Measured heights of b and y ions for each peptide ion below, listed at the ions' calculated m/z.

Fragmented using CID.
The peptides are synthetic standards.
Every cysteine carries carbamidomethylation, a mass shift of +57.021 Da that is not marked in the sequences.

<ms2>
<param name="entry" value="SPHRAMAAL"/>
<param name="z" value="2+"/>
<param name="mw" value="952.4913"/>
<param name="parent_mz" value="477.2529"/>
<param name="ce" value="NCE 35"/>
<peaks>
<ion mz="185.092" ab="2.00" annotation="b(2)+"/>
<ion mz="203.139" ab="3.00" annotation="y(2)+"/>
<ion mz="274.176" ab="2.00" annotation="y(3)+"/>
<ion mz="340.668" ab="2.00" annotation="b(6)++"/>
<ion mz="376.187" ab="14.00" annotation="b(7)++"/>
<ion mz="385.211" ab="100.00" annotation="y(7)++"/>
<ion mz="405.217" ab="2.00" annotation="y(4)+"/>
<ion mz="411.706" ab="54.00" annotation="b(8)++"/>
<ion mz="433.737" ab="5.00" annotation="y(8)++"/>
<ion mz="549.289" ab="1.00" annotation="b(5)+"/>
<ion mz="632.355" ab="3.00" annotation="y(6)+"/>
<ion mz="680.330" ab="4.00" annotation="b(6)+"/>
<ion mz="751.367" ab="3.00" annotation="b(7)+"/>
<ion mz="769.414" ab="3.00" annotation="y(7)+"/>
<ion mz="822.404" ab="3.00" annotation="b(8)+"/>
</peaks>
</ms2>

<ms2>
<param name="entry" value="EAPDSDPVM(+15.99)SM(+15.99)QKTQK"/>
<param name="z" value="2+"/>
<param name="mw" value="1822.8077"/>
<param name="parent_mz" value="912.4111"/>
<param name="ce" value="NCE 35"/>
<peaks>
<ion mz="376.219" ab="5.26" annotation="y(3)+"/>
<ion mz="504.314" ab="2.63" annotation="y(4)+"/>
<ion mz="605.302" ab="81.59" annotation="y(10)++"/>
<ion mz="615.226" ab="15.78" annotation="b(6)+"/>
<ion mz="632.373" ab="5.26" annotation="y(5)+"/>
<ion mz="706.331" ab="63.13" annotation="y(12)++"/>
<ion mz="779.408" ab="5.26" annotation="y(6)+"/>
<ion mz="811.347" ab="5.26" annotation="b(8)+"/>
<ion mz="812.371" ab="97.36" annotation="y(14)++"/>
<ion mz="839.358" ab="34.20" annotation="b(15)++"/>
<ion mz="847.890" ab="42.11" annotation="y(15)++"/>
<ion mz="866.440" ab="15.78" annotation="y(7)+"/>
<ion mz="1013.475" ab="10.53" annotation="y(8)+"/>
<ion mz="1192.450" ab="5.26" annotation="b(11)+"/>
<ion mz="1209.597" ab="100.00" annotation="y(10)+"/>
<ion mz="1324.624" ab="2.63" annotation="y(11)+"/>
</peaks>
</ms2>

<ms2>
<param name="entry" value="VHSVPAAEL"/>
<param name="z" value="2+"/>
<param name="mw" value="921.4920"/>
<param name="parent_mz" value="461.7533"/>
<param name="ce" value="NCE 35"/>
<peaks>
<ion mz="132.102" ab="2.00" annotation="y(1)+"/>
<ion mz="261.145" ab="9.00" annotation="y(2)+"/>
<ion mz="332.182" ab="13.00" annotation="y(3)+"/>
<ion mz="396.206" ab="100.00" annotation="b(8)++"/>
<ion mz="423.235" ab="16.00" annotation="b(4)+"/>
<ion mz="500.271" ab="17.00" annotation="y(5)+"/>
<ion mz="591.325" ab="8.00" annotation="b(6)+"/>
<ion mz="662.362" ab="30.00" annotation="b(7)+"/>
<ion mz="791.405" ab="62.01" annotation="b(8)+"/>
</peaks>
</ms2>

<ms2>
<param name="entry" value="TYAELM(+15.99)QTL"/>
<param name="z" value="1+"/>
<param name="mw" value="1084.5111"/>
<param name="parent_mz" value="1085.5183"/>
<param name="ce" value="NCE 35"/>
<peaks>
<ion mz="361.208" ab="3.00" annotation="y(3)+"/>
<ion mz="465.198" ab="2.00" annotation="b(4)+"/>
<ion mz="508.244" ab="27.00" annotation="y(4)+"/>
<ion mz="578.282" ab="9.00" annotation="b(5)+"/>
<ion mz="621.328" ab="20.00" annotation="y(5)+"/>
<ion mz="725.317" ab="32.01" annotation="b(6)+"/>
<ion mz="750.370" ab="9.00" annotation="y(6)+"/>
<ion mz="821.407" ab="35.01" annotation="y(7)+"/>
<ion mz="853.376" ab="54.00" annotation="b(7)+"/>
<ion mz="954.424" ab="100.00" annotation="b(8)+"/>
<ion mz="984.471" ab="2.00" annotation="y(8)+"/>
</peaks>
</ms2>

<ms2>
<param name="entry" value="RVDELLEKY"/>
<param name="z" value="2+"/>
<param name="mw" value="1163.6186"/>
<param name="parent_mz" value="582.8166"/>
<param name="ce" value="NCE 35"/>
<peaks>
<ion mz="182.081" ab="3.00" annotation="y(1)+"/>
<ion mz="310.176" ab="15.00" annotation="y(2)+"/>
<ion mz="371.204" ab="16.00" annotation="b(3)+"/>
<ion mz="439.219" ab="6.00" annotation="y(3)+"/>
<ion mz="492.280" ab="2.00" annotation="b(8)++"/>
<ion mz="500.246" ab="8.00" annotation="b(4)+"/>
<ion mz="552.303" ab="3.00" annotation="y(4)+"/>
<ion mz="613.330" ab="15.00" annotation="b(5)+"/>
<ion mz="665.387" ab="4.00" annotation="y(5)+"/>
<ion mz="726.414" ab="50.00" annotation="b(6)+"/>
<ion mz="794.429" ab="9.00" annotation="y(6)+"/>
<ion mz="855.457" ab="100.00" annotation="b(7)+"/>
<ion mz="983.552" ab="13.00" annotation="b(8)+"/>
</peaks>
</ms2>

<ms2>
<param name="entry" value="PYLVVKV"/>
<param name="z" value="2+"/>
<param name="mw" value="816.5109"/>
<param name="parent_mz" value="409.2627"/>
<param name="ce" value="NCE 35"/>
<peaks>
<ion mz="118.086" ab="1.00" annotation="y(1)+"/>
<ion mz="246.181" ab="14.00" annotation="y(2)+"/>
<ion mz="261.123" ab="47.00" annotation="b(2)+"/>
<ion mz="345.250" ab="14.00" annotation="y(3)+"/>
<ion mz="350.723" ab="10.00" annotation="b(6)++"/>
<ion mz="374.207" ab="25.00" annotation="b(3)+"/>
<ion mz="444.318" ab="25.00" annotation="y(4)+"/>
<ion mz="473.276" ab="24.00" annotation="b(4)+"/>
<ion mz="557.402" ab="100.00" annotation="y(5)+"/>
<ion mz="572.344" ab="42.99" annotation="b(5)+"/>
<ion mz="700.439" ab="13.00" annotation="b(6)+"/>
<ion mz="720.465" ab="20.00" annotation="y(6)+"/>
</peaks>
</ms2>

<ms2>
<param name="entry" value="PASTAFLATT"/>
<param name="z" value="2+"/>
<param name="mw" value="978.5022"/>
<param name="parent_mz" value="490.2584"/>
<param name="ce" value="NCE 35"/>
<peaks>
<ion mz="221.113" ab="8.00" annotation="y(2)+"/>
<ion mz="256.129" ab="8.00" annotation="b(3)+"/>
<ion mz="292.150" ab="10.00" annotation="y(3)+"/>
<ion mz="405.234" ab="68.99" annotation="y(4)+"/>
<ion mz="428.214" ab="6.00" annotation="b(5)+"/>
<ion mz="552.303" ab="5.00" annotation="y(5)+"/>
<ion mz="575.282" ab="100.00" annotation="b(6)+"/>
<ion mz="688.366" ab="33.01" annotation="b(7)+"/>
<ion mz="724.388" ab="2.00" annotation="y(7)+"/>
<ion mz="759.404" ab="22.00" annotation="b(8)+"/>
<ion mz="860.451" ab="18.01" annotation="b(9)+"/>
</peaks>
</ms2>

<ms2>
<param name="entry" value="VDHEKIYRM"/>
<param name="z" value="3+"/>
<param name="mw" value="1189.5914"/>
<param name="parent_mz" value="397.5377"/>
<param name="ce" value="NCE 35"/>
<peaks>
<ion mz="150.058" ab="1.00" annotation="y(1)+"/>
<ion mz="215.103" ab="11.00" annotation="b(2)+"/>
<ion mz="235.115" ab="1.00" annotation="y(3)++"/>
<ion mz="291.657" ab="21.00" annotation="y(4)++"/>
<ion mz="305.153" ab="6.00" annotation="b(5)++"/>
<ion mz="306.159" ab="6.00" annotation="y(2)+"/>
<ion mz="352.162" ab="13.00" annotation="b(3)+"/>
<ion mz="355.705" ab="8.00" annotation="y(5)++"/>
<ion mz="361.695" ab="12.00" annotation="b(6)++"/>
<ion mz="420.226" ab="7.00" annotation="y(6)++"/>
<ion mz="469.223" ab="41.99" annotation="y(3)+"/>
<ion mz="481.204" ab="10.00" annotation="b(4)+"/>
<ion mz="488.755" ab="100.00" annotation="y(7)++"/>
<ion mz="521.277" ab="8.00" annotation="b(8)++"/>
<ion mz="546.269" ab="66.99" annotation="y(8)++"/>
<ion mz="582.307" ab="13.00" annotation="y(4)+"/>
<ion mz="609.299" ab="10.00" annotation="b(5)+"/>
<ion mz="710.402" ab="4.00" annotation="y(5)+"/>
<ion mz="839.444" ab="2.00" annotation="y(6)+"/>
</peaks>
</ms2>

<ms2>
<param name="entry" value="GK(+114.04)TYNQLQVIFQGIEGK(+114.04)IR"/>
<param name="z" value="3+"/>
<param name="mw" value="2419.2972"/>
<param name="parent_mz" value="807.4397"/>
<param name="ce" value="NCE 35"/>
<peaks>
<ion mz="288.203" ab="8.00" annotation="y(2)+"/>
<ion mz="294.185" ab="1.00" annotation="y(4)++"/>
<ion mz="300.167" ab="11.00" annotation="b(2)+"/>
<ion mz="358.706" ab="3.00" annotation="y(5)++"/>
<ion mz="401.214" ab="8.00" annotation="b(3)+"/>
<ion mz="403.693" ab="1.00" annotation="b(6)++"/>
<ion mz="415.248" ab="1.00" annotation="y(6)++"/>
<ion mz="443.759" ab="8.00" annotation="y(7)++"/>
<ion mz="460.235" ab="2.00" annotation="b(7)++"/>
<ion mz="507.788" ab="11.00" annotation="y(8)++"/>
<ion mz="524.265" ab="8.00" annotation="b(8)++"/>
<ion mz="530.341" ab="16.00" annotation="y(3)+"/>
<ion mz="564.278" ab="18.01" annotation="b(4)+"/>
<ion mz="573.799" ab="22.00" annotation="b(9)++"/>
<ion mz="581.322" ab="28.00" annotation="y(9)++"/>
<ion mz="587.362" ab="91.02" annotation="y(4)+"/>
<ion mz="630.341" ab="15.00" annotation="b(10)++"/>
<ion mz="637.864" ab="21.00" annotation="y(10)++"/>
<ion mz="678.321" ab="11.00" annotation="b(5)+"/>
<ion mz="687.399" ab="13.00" annotation="y(11)++"/>
<ion mz="703.875" ab="16.00" annotation="b(11)++"/>
<ion mz="716.405" ab="98.00" annotation="y(5)+"/>
<ion mz="751.428" ab="16.00" annotation="y(12)++"/>
<ion mz="767.904" ab="16.00" annotation="b(12)++"/>
<ion mz="796.415" ab="25.00" annotation="b(13)++"/>
<ion mz="829.489" ab="33.01" annotation="y(6)+"/>
<ion mz="852.957" ab="18.01" annotation="b(14)++"/>
<ion mz="871.999" ab="9.00" annotation="y(14)++"/>
<ion mz="886.510" ab="100.00" annotation="y(7)+"/>
<ion mz="917.478" ab="22.00" annotation="b(15)++"/>
<ion mz="919.463" ab="12.00" annotation="b(7)+"/>
<ion mz="929.021" ab="23.00" annotation="y(15)++"/>
<ion mz="945.989" ab="6.00" annotation="b(16)++"/>
<ion mz="1010.552" ab="32.01" annotation="y(16)++"/>
<ion mz="1014.569" ab="39.99" annotation="y(8)+"/>
<ion mz="1047.522" ab="16.00" annotation="b(8)+"/>
<ion mz="1061.076" ab="83.98" annotation="y(17)++"/>
<ion mz="1067.058" ab="24.00" annotation="b(17)++"/>
<ion mz="1123.600" ab="31.01" annotation="b(18)++"/>
<ion mz="1146.590" ab="24.00" annotation="b(9)+"/>
<ion mz="1161.637" ab="47.00" annotation="y(9)+"/>
<ion mz="1259.674" ab="25.00" annotation="b(10)+"/>
<ion mz="1274.722" ab="12.00" annotation="y(10)+"/>
<ion mz="1373.790" ab="3.00" annotation="y(11)+"/>
<ion mz="1406.743" ab="9.00" annotation="b(11)+"/>
<ion mz="1501.849" ab="2.00" annotation="y(12)+"/>
<ion mz="1534.801" ab="3.00" annotation="b(12)+"/>
<ion mz="1591.823" ab="3.00" annotation="b(13)+"/>
</peaks>
</ms2>

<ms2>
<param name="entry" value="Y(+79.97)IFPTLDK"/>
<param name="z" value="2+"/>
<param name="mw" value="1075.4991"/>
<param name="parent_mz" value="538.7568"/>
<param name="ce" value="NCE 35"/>
<peaks>
<ion mz="262.140" ab="3.00" annotation="y(2)+"/>
<ion mz="287.166" ab="2.00" annotation="y(5)++"/>
<ion mz="357.121" ab="46.00" annotation="b(2)+"/>
<ion mz="360.700" ab="1.00" annotation="y(6)++"/>
<ion mz="375.224" ab="5.00" annotation="y(3)+"/>
<ion mz="417.242" ab="3.00" annotation="y(7)++"/>
<ion mz="476.271" ab="30.00" annotation="y(4)+"/>
<ion mz="504.189" ab="47.00" annotation="b(3)+"/>
<ion mz="573.324" ab="100.00" annotation="y(5)+"/>
<ion mz="601.242" ab="1.00" annotation="b(4)+"/>
<ion mz="702.290" ab="4.00" annotation="b(5)+"/>
<ion mz="720.393" ab="62.01" annotation="y(6)+"/>
<ion mz="815.374" ab="6.00" annotation="b(6)+"/>
<ion mz="833.477" ab="2.00" annotation="y(7)+"/>
<ion mz="930.401" ab="6.00" annotation="b(7)+"/>
</peaks>
</ms2>

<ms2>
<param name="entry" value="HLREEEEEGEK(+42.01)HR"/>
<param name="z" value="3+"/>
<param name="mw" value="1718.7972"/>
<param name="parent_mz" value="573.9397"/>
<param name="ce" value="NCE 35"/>
<peaks>
<ion mz="175.119" ab="12.00" annotation="y(1)+"/>
<ion mz="204.129" ab="2.00" annotation="b(3)++"/>
<ion mz="241.645" ab="9.00" annotation="y(3)++"/>
<ion mz="251.150" ab="13.00" annotation="b(2)+"/>
<ion mz="268.651" ab="5.00" annotation="b(4)++"/>
<ion mz="306.167" ab="5.00" annotation="y(4)++"/>
<ion mz="312.178" ab="21.00" annotation="y(2)+"/>
<ion mz="333.172" ab="17.00" annotation="b(5)++"/>
<ion mz="334.677" ab="23.00" annotation="y(5)++"/>
<ion mz="397.693" ab="33.01" annotation="b(6)++"/>
<ion mz="399.199" ab="18.01" annotation="y(6)++"/>
<ion mz="407.251" ab="2.00" annotation="b(3)+"/>
<ion mz="462.215" ab="83.98" annotation="b(7)++"/>
<ion mz="463.720" ab="9.00" annotation="y(7)++"/>
<ion mz="482.283" ab="60.99" annotation="y(3)+"/>
<ion mz="526.736" ab="100.00" annotation="b(8)++"/>
<ion mz="528.241" ab="27.00" annotation="y(8)++"/>
<ion mz="536.294" ab="4.00" annotation="b(4)+"/>
<ion mz="555.247" ab="83.98" annotation="b(9)++"/>
<ion mz="592.763" ab="3.00" annotation="y(9)++"/>
<ion mz="611.326" ab="24.00" annotation="y(4)+"/>
<ion mz="619.768" ab="23.00" annotation="b(10)++"/>
<ion mz="657.284" ab="10.00" annotation="y(10)++"/>
<ion mz="665.337" ab="12.00" annotation="b(5)+"/>
<ion mz="668.347" ab="77.00" annotation="y(5)+"/>
<ion mz="704.821" ab="27.00" annotation="b(11)++"/>
<ion mz="735.334" ab="50.98" annotation="y(11)++"/>
<ion mz="773.350" ab="33.01" annotation="b(12)++"/>
<ion mz="791.876" ab="79.00" annotation="y(12)++"/>
<ion mz="794.379" ab="18.99" annotation="b(6)+"/>
<ion mz="797.390" ab="36.01" annotation="y(6)+"/>
<ion mz="923.422" ab="29.00" annotation="b(7)+"/>
<ion mz="926.433" ab="12.00" annotation="y(7)+"/>
<ion mz="1052.464" ab="18.01" annotation="b(8)+"/>
<ion mz="1055.475" ab="1.00" annotation="y(8)+"/>
<ion mz="1109.486" ab="2.00" annotation="b(9)+"/>
<ion mz="1184.518" ab="2.00" annotation="y(9)+"/>
<ion mz="1238.528" ab="3.00" annotation="b(10)+"/>
<ion mz="1408.634" ab="6.00" annotation="b(11)+"/>
</peaks>
</ms2>

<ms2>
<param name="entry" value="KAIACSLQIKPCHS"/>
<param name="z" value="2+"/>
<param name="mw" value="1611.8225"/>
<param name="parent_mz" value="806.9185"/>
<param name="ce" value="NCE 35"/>
<peaks>
<ion mz="243.109" ab="7.00" annotation="y(2)+"/>
<ion mz="313.223" ab="3.00" annotation="b(3)+"/>
<ion mz="384.261" ab="7.00" annotation="b(4)+"/>
<ion mz="403.139" ab="6.00" annotation="y(3)+"/>
<ion mz="500.192" ab="81.01" annotation="y(4)+"/>
<ion mz="544.291" ab="10.00" annotation="b(5)+"/>
<ion mz="605.852" ab="2.00" annotation="b(11)++"/>
<ion mz="615.292" ab="3.00" annotation="y(10)++"/>
<ion mz="628.287" ab="58.01" annotation="y(5)+"/>
<ion mz="631.323" ab="8.00" annotation="b(6)+"/>
<ion mz="650.810" ab="8.00" annotation="y(11)++"/>
<ion mz="685.868" ab="2.00" annotation="b(12)++"/>
<ion mz="707.352" ab="23.00" annotation="y(12)++"/>
<ion mz="741.371" ab="27.00" annotation="y(6)+"/>
<ion mz="742.871" ab="30.00" annotation="y(13)++"/>
<ion mz="744.407" ab="28.00" annotation="b(7)+"/>
<ion mz="754.397" ab="93.99" annotation="b(13)++"/>
<ion mz="869.430" ab="10.00" annotation="y(7)+"/>
<ion mz="872.466" ab="27.00" annotation="b(8)+"/>
<ion mz="982.514" ab="10.00" annotation="y(8)+"/>
<ion mz="985.550" ab="100.00" annotation="b(9)+"/>
<ion mz="1069.546" ab="21.00" annotation="y(9)+"/>
<ion mz="1113.645" ab="93.02" annotation="b(10)+"/>
<ion mz="1210.698" ab="3.00" annotation="b(11)+"/>
<ion mz="1229.577" ab="18.99" annotation="y(10)+"/>
<ion mz="1300.614" ab="21.00" annotation="y(11)+"/>
<ion mz="1370.728" ab="6.00" annotation="b(12)+"/>
<ion mz="1413.698" ab="3.00" annotation="y(12)+"/>
<ion mz="1484.735" ab="3.00" annotation="y(13)+"/>
</peaks>
</ms2>

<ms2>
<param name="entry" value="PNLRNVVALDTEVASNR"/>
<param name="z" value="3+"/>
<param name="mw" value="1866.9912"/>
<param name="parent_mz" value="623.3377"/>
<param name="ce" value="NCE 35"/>
<peaks>
<ion mz="212.103" ab="1.00" annotation="b(2)+"/>
<ion mz="273.653" ab="1.00" annotation="y(5)++"/>
<ion mz="289.162" ab="6.00" annotation="y(2)+"/>
<ion mz="298.169" ab="1.00" annotation="b(5)++"/>
<ion mz="325.187" ab="2.00" annotation="b(3)+"/>
<ion mz="347.703" ab="5.00" annotation="b(6)++"/>
<ion mz="376.194" ab="38.99" annotation="y(3)+"/>
<ion mz="388.698" ab="5.00" annotation="y(7)++"/>
<ion mz="397.238" ab="14.00" annotation="b(7)++"/>
<ion mz="432.756" ab="20.00" annotation="b(8)++"/>
<ion mz="446.212" ab="2.00" annotation="y(8)++"/>
<ion mz="447.231" ab="52.00" annotation="y(4)+"/>
<ion mz="481.288" ab="6.00" annotation="b(4)+"/>
<ion mz="489.298" ab="38.99" annotation="b(9)++"/>
<ion mz="502.754" ab="4.00" annotation="y(9)++"/>
<ion mz="538.273" ab="9.00" annotation="y(10)++"/>
<ion mz="546.299" ab="100.00" annotation="y(5)+"/>
<ion mz="587.807" ab="8.00" annotation="y(11)++"/>
<ion mz="595.331" ab="18.01" annotation="b(5)+"/>
<ion mz="597.336" ab="39.99" annotation="b(11)++"/>
<ion mz="637.341" ab="3.00" annotation="y(12)++"/>
<ion mz="661.857" ab="75.98" annotation="b(12)++"/>
<ion mz="675.342" ab="25.00" annotation="y(6)+"/>
<ion mz="694.399" ab="14.00" annotation="b(6)+"/>
<ion mz="711.391" ab="56.01" annotation="b(13)++"/>
<ion mz="746.910" ab="62.99" annotation="b(14)++"/>
<ion mz="772.413" ab="17.00" annotation="y(14)++"/>
<ion mz="776.390" ab="24.00" annotation="y(7)+"/>
<ion mz="790.426" ab="18.99" annotation="b(15)++"/>
<ion mz="793.468" ab="14.00" annotation="b(7)+"/>
<ion mz="828.955" ab="6.00" annotation="y(15)++"/>
<ion mz="847.447" ab="8.00" annotation="b(16)++"/>
<ion mz="864.505" ab="15.00" annotation="b(8)+"/>
<ion mz="885.977" ab="6.00" annotation="y(16)++"/>
<ion mz="891.417" ab="24.00" annotation="y(8)+"/>
<ion mz="977.589" ab="8.00" annotation="b(9)+"/>
<ion mz="1004.501" ab="5.00" annotation="y(9)+"/>
<ion mz="1075.538" ab="7.00" annotation="y(10)+"/>
<ion mz="1092.616" ab="6.00" annotation="b(10)+"/>
</peaks>
</ms2>